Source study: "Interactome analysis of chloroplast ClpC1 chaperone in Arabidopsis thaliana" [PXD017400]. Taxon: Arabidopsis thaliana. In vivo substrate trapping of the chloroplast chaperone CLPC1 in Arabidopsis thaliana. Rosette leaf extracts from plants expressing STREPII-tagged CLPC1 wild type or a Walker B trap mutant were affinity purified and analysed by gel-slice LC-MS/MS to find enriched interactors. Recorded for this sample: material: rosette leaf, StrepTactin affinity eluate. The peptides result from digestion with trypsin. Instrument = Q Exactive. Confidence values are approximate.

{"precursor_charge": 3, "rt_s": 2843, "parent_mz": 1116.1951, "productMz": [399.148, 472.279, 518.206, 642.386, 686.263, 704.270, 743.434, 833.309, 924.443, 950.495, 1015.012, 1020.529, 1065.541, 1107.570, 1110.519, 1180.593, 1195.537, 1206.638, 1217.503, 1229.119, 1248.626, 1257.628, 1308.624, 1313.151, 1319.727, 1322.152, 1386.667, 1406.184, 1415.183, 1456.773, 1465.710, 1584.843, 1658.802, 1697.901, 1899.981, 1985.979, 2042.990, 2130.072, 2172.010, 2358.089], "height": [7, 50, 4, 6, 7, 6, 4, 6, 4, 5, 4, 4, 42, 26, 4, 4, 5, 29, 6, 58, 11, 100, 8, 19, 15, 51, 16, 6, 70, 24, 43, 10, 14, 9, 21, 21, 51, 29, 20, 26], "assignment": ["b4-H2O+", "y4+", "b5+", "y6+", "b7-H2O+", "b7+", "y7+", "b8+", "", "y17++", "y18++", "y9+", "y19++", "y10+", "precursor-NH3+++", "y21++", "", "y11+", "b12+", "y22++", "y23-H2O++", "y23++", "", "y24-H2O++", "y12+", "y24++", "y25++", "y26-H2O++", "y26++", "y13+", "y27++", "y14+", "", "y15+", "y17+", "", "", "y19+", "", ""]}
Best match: AESETGEEGPMVTESDIQHIVSSW(+3.99)TGIPVEK (85%); or something else (15%)
Modified residues: oxidation to kynurenine on W24
Chemical formula: C142H224N36O55S
Calculated mass: 3345.5558 Da
Bond coverage: 20 of 30
Protein: Chaperone protein ClpC1, chloroplastic (CLPC1, Q9FI56)
Taxon: Arabidopsis thaliana
Measured neutral mass: 3345.563 Da